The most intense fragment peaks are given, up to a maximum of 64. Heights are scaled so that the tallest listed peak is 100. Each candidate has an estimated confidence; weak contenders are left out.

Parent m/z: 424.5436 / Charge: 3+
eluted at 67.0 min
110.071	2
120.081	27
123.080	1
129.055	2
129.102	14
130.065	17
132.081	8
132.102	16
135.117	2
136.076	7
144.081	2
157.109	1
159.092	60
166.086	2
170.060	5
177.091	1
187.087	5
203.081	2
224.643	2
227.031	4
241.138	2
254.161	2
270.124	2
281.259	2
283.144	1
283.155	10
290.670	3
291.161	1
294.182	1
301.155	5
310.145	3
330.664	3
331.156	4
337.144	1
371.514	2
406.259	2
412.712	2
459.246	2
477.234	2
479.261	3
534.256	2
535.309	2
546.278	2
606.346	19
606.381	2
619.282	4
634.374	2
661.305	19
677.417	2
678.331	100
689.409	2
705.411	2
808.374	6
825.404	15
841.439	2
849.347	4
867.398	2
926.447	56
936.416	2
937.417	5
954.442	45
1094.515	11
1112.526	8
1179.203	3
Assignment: RRYSDFEWL
Estimated probability: 99%
Monoisotopic mass: 1270.6095 Da
Precursor mass error: -0.4 ppm
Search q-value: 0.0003
Neutral mass: 1270.609 Da
Order taken from the database: Y3-D5
Marked peaks: 678.331 = b(5); 159.092 = Imm-W; 926.447 = a(7); 954.442 = b(7); 120.081 = Imm-F; 661.305 = b(5)-NH3; 132.102 = y(1); 825.404 = b(6); 136.076 = Imm-Y; 808.374 = b(6)-NH3; 937.417 = b(7)-NH3; 331.156 = b(5)-NH3 2+; 330.664 = b(5)-H2O 2+; 459.246 = b(3)-NH3; 546.278 = b(4)-NH3; 157.109 = b(2) 2+

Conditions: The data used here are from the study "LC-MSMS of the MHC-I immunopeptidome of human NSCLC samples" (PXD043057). The sample was prepared from Homo sapiens. The sample: material: lung tumor tissue; clinical group: non-small cell lung carcinoma; extract: MHC class I immunoprecipitation (W6/32), eluted peptides. Protease: none. The measurements were made on orbitrap.